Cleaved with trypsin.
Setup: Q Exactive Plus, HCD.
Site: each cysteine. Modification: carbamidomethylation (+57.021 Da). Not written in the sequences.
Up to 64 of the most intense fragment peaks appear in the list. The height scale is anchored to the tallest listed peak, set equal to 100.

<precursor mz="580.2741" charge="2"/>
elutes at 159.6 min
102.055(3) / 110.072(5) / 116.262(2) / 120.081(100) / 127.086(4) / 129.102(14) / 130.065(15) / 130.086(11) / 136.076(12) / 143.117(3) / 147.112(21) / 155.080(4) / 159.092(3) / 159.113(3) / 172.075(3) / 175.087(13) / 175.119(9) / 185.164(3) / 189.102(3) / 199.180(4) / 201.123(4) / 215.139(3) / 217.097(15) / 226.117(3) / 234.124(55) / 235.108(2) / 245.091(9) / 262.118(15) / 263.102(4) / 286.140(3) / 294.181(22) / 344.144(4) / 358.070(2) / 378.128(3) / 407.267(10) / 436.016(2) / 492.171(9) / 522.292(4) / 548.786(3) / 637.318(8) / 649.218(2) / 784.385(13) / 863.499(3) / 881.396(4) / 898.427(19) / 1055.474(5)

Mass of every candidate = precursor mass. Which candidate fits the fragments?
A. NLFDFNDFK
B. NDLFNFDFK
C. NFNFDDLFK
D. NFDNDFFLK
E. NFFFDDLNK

C fits best. The counts of b and y ions that match are 2 for A, 2 for B, 8 for C, 4 for D and 3 for E.

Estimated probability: 0.99
Peak identities:
imm. F 120.08
y1-18 129.10
y1-17 130.09
y1 147.11
a2 234.12
int. FD-28 235.11
b2-17 245.09
b2 262.12
int. FD 263.10
y2 294.18
int. DDL 344.14
int. FDD 378.13
y3 407.27
int. NFDD 492.17
y4 522.29
y5 637.32
y6 784.39
y7-17 881.40
y7 898.43